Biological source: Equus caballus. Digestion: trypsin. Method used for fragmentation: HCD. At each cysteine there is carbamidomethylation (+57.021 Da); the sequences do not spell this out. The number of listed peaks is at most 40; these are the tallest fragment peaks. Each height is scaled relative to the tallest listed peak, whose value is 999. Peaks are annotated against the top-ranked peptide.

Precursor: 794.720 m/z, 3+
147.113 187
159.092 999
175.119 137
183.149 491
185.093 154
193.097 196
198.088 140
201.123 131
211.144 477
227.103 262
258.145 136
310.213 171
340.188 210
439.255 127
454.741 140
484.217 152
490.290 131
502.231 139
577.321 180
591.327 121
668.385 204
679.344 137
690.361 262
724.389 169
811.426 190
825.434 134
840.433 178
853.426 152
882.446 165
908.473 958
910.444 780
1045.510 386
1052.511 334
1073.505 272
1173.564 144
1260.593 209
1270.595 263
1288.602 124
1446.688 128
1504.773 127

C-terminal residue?
Lysine, K.

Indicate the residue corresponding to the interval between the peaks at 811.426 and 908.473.
The spacing of 97.047 matches proline (P), whose residue mass is 97.053.

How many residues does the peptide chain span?
The peptide has 20 residues.

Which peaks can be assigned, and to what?
147.113 (y_1) | 490.290 (y_4) | 577.321 (y_5) | 724.389 (y_6) | 811.426 (y_7) | 908.473 (y_8) | 454.741 (y_8 2+) | 690.361 (b_6) | 853.426 (b_7) | 910.444 (b_8) | 1073.505 (b_9) | 1288.602 (b_11) | 258.145 (y_2-H2O) | 1270.595 (b_11-H2O) | 882.446 (a_8) | 1045.510 (a_9) | 185.093 (int. PS) | 159.092 (imm(W))

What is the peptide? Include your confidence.
ARFVSEYGYQSWPSFSTLEK [almost certain, 99%]

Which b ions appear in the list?
b6, b7, b8, b9 and b11.

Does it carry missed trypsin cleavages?
1 missed, following R2.

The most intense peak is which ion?
m/z 159.092, ion imm(W), the immonium ion of tryptophan.